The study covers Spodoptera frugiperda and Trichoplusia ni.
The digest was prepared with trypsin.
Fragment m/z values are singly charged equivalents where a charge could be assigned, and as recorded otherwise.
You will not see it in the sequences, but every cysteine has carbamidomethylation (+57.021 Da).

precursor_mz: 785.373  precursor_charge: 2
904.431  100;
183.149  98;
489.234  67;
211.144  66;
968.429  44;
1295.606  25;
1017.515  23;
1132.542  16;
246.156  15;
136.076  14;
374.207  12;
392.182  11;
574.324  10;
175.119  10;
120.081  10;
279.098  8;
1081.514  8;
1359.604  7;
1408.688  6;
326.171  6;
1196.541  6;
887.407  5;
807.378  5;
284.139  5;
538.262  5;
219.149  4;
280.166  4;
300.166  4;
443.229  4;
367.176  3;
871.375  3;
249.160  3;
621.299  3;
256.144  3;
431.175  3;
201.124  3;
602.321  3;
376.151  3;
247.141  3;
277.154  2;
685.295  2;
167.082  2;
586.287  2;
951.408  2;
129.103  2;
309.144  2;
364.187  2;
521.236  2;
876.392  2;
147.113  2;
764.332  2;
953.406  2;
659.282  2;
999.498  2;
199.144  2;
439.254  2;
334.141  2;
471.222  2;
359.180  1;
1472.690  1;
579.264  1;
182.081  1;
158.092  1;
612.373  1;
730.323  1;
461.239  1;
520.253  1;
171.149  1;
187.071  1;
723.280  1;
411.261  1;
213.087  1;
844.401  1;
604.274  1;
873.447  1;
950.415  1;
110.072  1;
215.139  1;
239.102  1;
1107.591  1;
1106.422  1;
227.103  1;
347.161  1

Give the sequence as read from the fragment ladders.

At charge 2+, a precursor m/z of 785.373 gives a neutral mass of 1568.731 Da.

y-ion ladder, read starting at the C-terminus, from H2O plus a proton (19.018):
y1 175.119: +156.101 = R
y2 246.156: +71.037 = A
y4 538.262: +292.106 = perhaps E + Y (order unknown)
y5 685.295: +147.033 = M(+15.99)
y6 871.375: +186.080 = W
y7 968.429: +97.054 = P
y8 1081.514: +113.085 = L/I
y9 1196.541: +115.027 = D
y10 1359.604: +163.063 = Y
y11 1472.690: +113.086 = L/I
Between the last y ion and the whole peptide (MH+): 97.05 = P

b ladder, read from the N-terminal end, beginning with a proton (1.007):
b2 211.144: +210.137 = perhaps L/I + P (order unknown)
b3 374.207: +163.063 = Y
b4 489.234: +115.027 = D
b5 602.321: +113.087 = L/I

Result: PLYDLPWM[+15.9949]<292.106>AR, incomplete where a mass is shown. L = Leu or Ile.

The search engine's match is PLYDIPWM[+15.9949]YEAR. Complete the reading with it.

YE accounts for the 292.106 gap (calc. 292.106).
The peptide's calculated mass is 1568.733 Da.

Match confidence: 0.99
Peaks accounted for: {"immonium Y": 136.076, "y1-NH3": 158.092, "y1": 175.119, "a2": 183.149, "b2": 211.144, "y2": 246.156, "internal-LY-CO": 249.160, "internal-PW-CO": 256.144, "internal-LY": 277.154, "internal-YD": 279.098, "internal-PW": 284.139, "internal-DIP": 326.171, "b3": 374.207, "internal-LYD": 392.182, "internal-PWM[+15.9949]": 431.175, "a4": 461.239, "b4-H2O": 471.222, "b4": 489.234, "y4-H2O": 520.253, "y4-NH3": 521.236, "y4": 538.262, "a5": 574.324, "b5": 602.321, "y5-CH4SO": 621.299, "y5": 685.295, "internal-PWM[+15.9949]YE": 723.280, "y6-CH4SO": 807.378, "y6": 871.375, "y7-CH4SO": 904.431, "y7-H2O": 950.415, "y7-NH3": 951.408, "y7": 968.429, "y8-CH4SO": 1017.515, "y8": 1081.514, "y9-CH4SO": 1132.542, "y9": 1196.541, "y10-CH4SO": 1295.606, "y10": 1359.604, "y11-CH4SO": 1408.688, "y11": 1472.690}